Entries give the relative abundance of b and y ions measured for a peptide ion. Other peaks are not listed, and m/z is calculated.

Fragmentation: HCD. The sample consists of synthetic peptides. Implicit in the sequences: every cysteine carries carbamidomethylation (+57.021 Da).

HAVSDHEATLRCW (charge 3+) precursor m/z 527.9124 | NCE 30
388.670  999 "b7^2"
324.148  982 "b6^2"
806.398  620 "y6"
510.231  603 "b5"
209.103  396 "b2"
735.361  362 "y5"
424.188  327 "b8^2"
722.836  327 "y12^2"
935.440  276 "y7"
687.317  241 "y11^2"
536.753  190 "y8^2"
634.313  138 "y4"
521.229  121 "y3"
637.783  103 "y10^2"
647.290  103 "b6"
308.172  69 "b3"
365.128  69 "y2"
474.712  69 "b9^2"
594.267  52 "y9^2"
205.097  34 "y1"
609.305  34 "b11^2"
689.320  17 "b12^2"

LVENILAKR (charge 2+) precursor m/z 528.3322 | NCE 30
843.505  999 "y7"
213.160  420 "b2"
487.335  380 "y4"
471.790  370 "y8^2"
422.256  360 "y7^2"
714.462  350 "y6"
175.119  170 "y1"
374.251  150 "y3"
600.419  120 "y5"
456.245  100 "b4"
942.573  80 "y8"
569.329  70 "b5"
342.202  60 "b3"
357.735  60 "y6^2"
303.214  40 "y2"
300.713  10 "y5^2"
682.413  10 "b6"

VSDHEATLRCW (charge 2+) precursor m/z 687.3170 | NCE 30
806.398  999 "y6"
536.753  819 "y8^2"
935.440  779 "y7"
637.783  749 "y10^2"
594.267  729 "y9^2"
568.236  509 "b5"
735.361  330 "y5"
439.194  270 "b4"
639.273  250 "b6"
585.272  180 "b10^2"
634.313  170 "y4"
1072.499  150 "y8"
521.229  140 "y3"
1187.526  100 "y9"
205.097  90 "y1"
187.108  80 "b2"

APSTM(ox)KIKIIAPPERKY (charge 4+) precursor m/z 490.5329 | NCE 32
395.216  999 "y6^2"
182.081  659 "y1"
692.373  539 "y5"
789.425  430 "y6"
550.331  340 "b10^2"
597.678  210 "y15^3"
169.097  170 "b2"
430.735  120 "y7^2"
860.462  120 "y7"
585.849  110 "b11^2"
493.789  100 "b9^2"
630.029  100 "y16^3"
595.320  90 "y4"
233.642  70 "y3^2"
346.690  70 "y5^2"
466.277  70 "y3"
487.277  60 "y8^2"
543.819  60 "y9^2"
568.667  50 "y14^3"
437.247  40 "b8^2"
607.866  40 "y10^2"
973.547  40 "y8"
390.902  30 "b11^3"
256.129  20 "b3"
310.176  20 "y2"
367.223  20 "b10^3"
405.580  20 "y10^3"
443.275  20 "y11^3"
534.985  10 "y13^3"
632.307  10 "b6"
1086.631  10 "y9"
1099.654  10 "b10"

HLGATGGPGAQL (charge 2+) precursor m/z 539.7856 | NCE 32
748.374  999 "b9"
594.299  729 "b7"
819.411  719 "b10"
374.690  609 "b9^2"
346.180  230 "b8^2"
410.209  200 "b10^2"
260.160  190 "y2"
947.469  180 "b11"
251.150  130 "b2"
132.102  110 "y1"
485.272  110 "y5"
537.278  100 "b6"
379.209  80 "b4"
297.653  70 "b7^2"
480.257  60 "b5"
308.172  20 "b3"
331.198  20 "y3"
691.352  20 "b8"
474.238  10 "b11^2"
542.293  10 "y6"

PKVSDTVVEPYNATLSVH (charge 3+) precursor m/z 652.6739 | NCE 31
156.077  999 "y1"
727.398  410 "b7"
501.256  310 "y9^2"
1001.505  260 "y9"
741.389  250 "y7"
955.509  240 "b9"
226.155  200 "b2"
826.467  180 "b8"
556.309  150 "y5"
342.177  140 "y3"
627.346  140 "y6"
628.330  140 "b6"
455.261  100 "y4"
527.282  90 "b5"
904.452  90 "y8"
851.438  80 "b16^2"
255.145  60 "y2"
364.203  60 "b7^2"
526.785  50 "b10^2"
325.223  40 "b3"
478.258  40 "b9^2"
413.737  30 "b8^2"
1130.548  30 "y10"
412.255  10 "b4"
565.777  10 "y10^2"
751.380  10 "b14^2"
1215.626  10 "b11"

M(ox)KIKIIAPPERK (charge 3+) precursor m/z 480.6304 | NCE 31
626.362  999 "y5"
313.685  969 "y5^2"
529.309  639 "y4"
697.399  310 "y6"
407.765  120 "b7^2"
630.401  120 "b5"
389.222  110 "b3"
814.522  110 "b7"
349.203  90 "y6^2"
372.246  80 "b6^2"
276.138  70 "b2"
810.483  70 "y7"
315.704  60 "b5^2"
517.317  60 "b4"
456.291  50 "b8^2"
147.113  40 "y1"
265.158  40 "y4^2"
743.485  40 "b6"
303.214  30 "y2"
432.257  30 "y3"
582.877  30 "y10^2"
462.287  20 "y8^2"
526.335  20 "y9^2"
923.567  20 "y8"
405.745  10 "y7^2"
646.924  10 "y11^2"

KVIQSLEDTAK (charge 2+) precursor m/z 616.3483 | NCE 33
1004.526  999 "y9"
763.383  783 "y7"
319.198  540 "y3"
147.113  486 "y1"
891.442  405 "y8"
434.225  378 "y4"
1103.594  324 "y10"
228.171  297 "b2"
563.267  297 "y5"
218.150  270 "y2"
341.255  243 "b3"
676.351  216 "y6"
913.499  162 "b8"
1085.584  81 "b10"
469.313  54 "b4"
556.345  54 "b5"
669.429  54 "b6"
798.472  54 "b7"
1014.547  54 "b9"

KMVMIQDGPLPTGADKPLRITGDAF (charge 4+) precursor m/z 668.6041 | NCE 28
779.915  999 "y15^2"
603.336  210 "b5"
903.443  190 "b8"
166.086  150 "y1"
490.252  140 "b4"
884.983  140 "y17^2"
971.007  120 "y19^2"
731.394  110 "b6"
520.279  100 "y15^3"
913.494  100 "y18^2"
836.457  90 "y16^2"
359.211  70 "b3"
989.541  60 "y9"
680.865  50 "y13^2"
452.225  40 "b8^2"
366.201  30 "b6^2"
846.421  30 "b7"
1113.579  30 "b10"
1117.636  30 "y10"
237.123  20 "y2"
423.714  20 "b7^2"
500.751  20 "b9^2"
590.325  20 "y17^3"
812.431  20 "b23^3"
836.110  20 "b24^3"
260.143  10 "b2"

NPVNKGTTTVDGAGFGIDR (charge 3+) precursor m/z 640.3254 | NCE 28
907.427  999 "y9"
664.341  916 "y6"
792.400  583 "y8"
460.251  400 "y4"
607.320  250 "y5"
735.378  200 "y7"
311.171  166 "b3"
913.474  166 "b9"
175.119  150 "y1"
804.902  150 "y16^2"
1006.495  150 "y10"
564.288  117 "b11^2"
854.437  117 "y17^2"
628.318  100 "b13^2"
212.103  83 "b2"
812.426  50 "b8"
290.146  33 "y2"
304.164  33 "y5^2"
368.193  33 "y7^2"
403.230  33 "y3"
457.241  33 "b9^2"
902.963  33 "y18^2"
454.217  17 "y9^2"

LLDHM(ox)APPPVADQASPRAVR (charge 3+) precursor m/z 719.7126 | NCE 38
730.902  999 "y14^2"
682.376  589 "y13^2"
442.757  310 "y8^2"
766.421  310 "y15^2"
633.849  200 "y12^2"
175.119  190 "y1"
1070.570  170 "y10"
884.506  130 "y8"
479.261  110 "b4"
626.297  80 "b5"
697.334  80 "b6"
1266.691  80 "y12"
1363.744  80 "y13"
839.938  60 "y16^2"
345.224  50 "y3"
227.175  40 "b2"
397.697  40 "b7^2"
446.223  40 "b8^2"
598.378  30 "y5"
1169.639  20 "y11"
240.134  10 "b4^2"
342.202  10 "b3"
544.284  10 "b10^2"
585.323  10 "y11^2"
685.410  10 "y6"
794.387  10 "b7"